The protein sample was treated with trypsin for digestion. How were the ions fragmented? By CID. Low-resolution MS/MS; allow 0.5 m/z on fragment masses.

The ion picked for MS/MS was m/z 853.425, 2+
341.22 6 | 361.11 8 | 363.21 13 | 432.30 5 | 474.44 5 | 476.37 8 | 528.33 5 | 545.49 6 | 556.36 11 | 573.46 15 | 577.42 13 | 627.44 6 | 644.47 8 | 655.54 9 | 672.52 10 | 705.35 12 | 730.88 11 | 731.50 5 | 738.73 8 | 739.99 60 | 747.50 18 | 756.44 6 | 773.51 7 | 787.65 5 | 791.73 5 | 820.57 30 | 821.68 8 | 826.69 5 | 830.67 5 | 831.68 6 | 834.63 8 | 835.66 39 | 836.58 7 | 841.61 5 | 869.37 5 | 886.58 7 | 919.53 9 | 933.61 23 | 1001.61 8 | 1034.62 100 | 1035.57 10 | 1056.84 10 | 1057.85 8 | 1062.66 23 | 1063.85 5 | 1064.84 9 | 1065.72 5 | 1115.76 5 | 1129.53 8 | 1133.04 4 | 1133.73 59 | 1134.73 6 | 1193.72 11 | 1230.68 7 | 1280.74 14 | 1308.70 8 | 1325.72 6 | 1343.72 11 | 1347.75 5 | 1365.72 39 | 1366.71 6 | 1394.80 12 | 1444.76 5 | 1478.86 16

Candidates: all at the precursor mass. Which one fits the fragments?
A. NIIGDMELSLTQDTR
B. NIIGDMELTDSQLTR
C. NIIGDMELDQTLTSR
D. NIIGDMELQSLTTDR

The peptide is NIIGDMELDQTLTSR (C).

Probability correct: 99%
Annotated peaks: 363.21 is y3; 476.37 is y4; 577.42 is y5; 705.35 is y6; 820.57 is y7; 933.61 is y8; 1062.66 is y9; 1193.72 is y10; 1308.70 is y11; 1365.72 is y12; 1478.86 is y13; 739.99 is y13^2; 341.22 is b3; 644.47 is b6; 773.51 is b7; 886.58 is b8; 1001.61 is b9; 1129.53 is b10; 1230.68 is b11; 1343.72 is b12; 1444.76 is b13; 1347.75 is y12-18; 627.44 is b6-17; 756.44 is b7-17; 1325.72 is b12-18; 821.68 is y7+i; 1063.85 is y9+i; 1366.71 is y12+i